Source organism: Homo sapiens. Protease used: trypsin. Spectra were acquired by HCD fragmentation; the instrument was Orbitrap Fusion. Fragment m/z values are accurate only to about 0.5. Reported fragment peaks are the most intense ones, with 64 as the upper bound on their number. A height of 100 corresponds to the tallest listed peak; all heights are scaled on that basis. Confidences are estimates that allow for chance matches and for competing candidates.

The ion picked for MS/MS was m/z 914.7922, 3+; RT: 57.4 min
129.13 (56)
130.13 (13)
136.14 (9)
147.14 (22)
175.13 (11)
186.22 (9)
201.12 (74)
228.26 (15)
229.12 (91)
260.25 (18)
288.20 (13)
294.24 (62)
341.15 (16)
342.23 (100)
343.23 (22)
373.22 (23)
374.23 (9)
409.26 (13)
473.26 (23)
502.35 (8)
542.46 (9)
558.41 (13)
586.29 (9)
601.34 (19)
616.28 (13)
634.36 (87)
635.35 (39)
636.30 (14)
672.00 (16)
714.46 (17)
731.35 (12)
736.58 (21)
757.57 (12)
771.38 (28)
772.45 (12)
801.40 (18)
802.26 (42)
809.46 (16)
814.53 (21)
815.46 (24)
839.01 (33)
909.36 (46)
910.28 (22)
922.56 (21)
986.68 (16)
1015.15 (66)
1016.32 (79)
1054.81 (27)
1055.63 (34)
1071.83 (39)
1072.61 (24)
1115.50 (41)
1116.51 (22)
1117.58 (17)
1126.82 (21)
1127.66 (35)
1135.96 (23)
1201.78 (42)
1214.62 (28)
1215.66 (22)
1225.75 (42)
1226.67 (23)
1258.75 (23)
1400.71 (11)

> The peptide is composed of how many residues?
Residues: 23.

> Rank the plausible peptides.
DILMQIGKQEDEKVVNMHPQDFK
Confidence: 0.99

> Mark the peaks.
342.23 b_3, 229.12 b_2, 634.36 y_5, 1016.32 y_8, 201.12 a_2, 1015.15 y_17^2+, 294.24 y_2, 129.13 y_1-H2O, 1115.50 y_9, 635.35 y_5 iso1, 1071.83 y_18^2+, 839.01 y_21^3+, 771.38 y_6 or b_7, 1214.62 y_10, 473.26 b_4, 1135.96 y_19^2+, 1215.66 y_10 iso1, 1116.51 y_9 iso1, 147.14 y_1, 736.58 y_12^2+, 814.53 b_14^2+, 922.56 y_15^2+, 601.34 b_5, 801.40 y_20^3+, 714.46 b_6, 986.68 y_16^2+ or b_17^2+, 672.00 y_11^2+, 616.28 y_5-H2O, 558.41 y_9^2+, 409.26 y_3, 757.57 y_19^3+, 1400.71 b_12

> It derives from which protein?
Dimethyladenosine transferase 2, mitochondrial (TFB2M, Q9H5Q4), residues 349 to 371.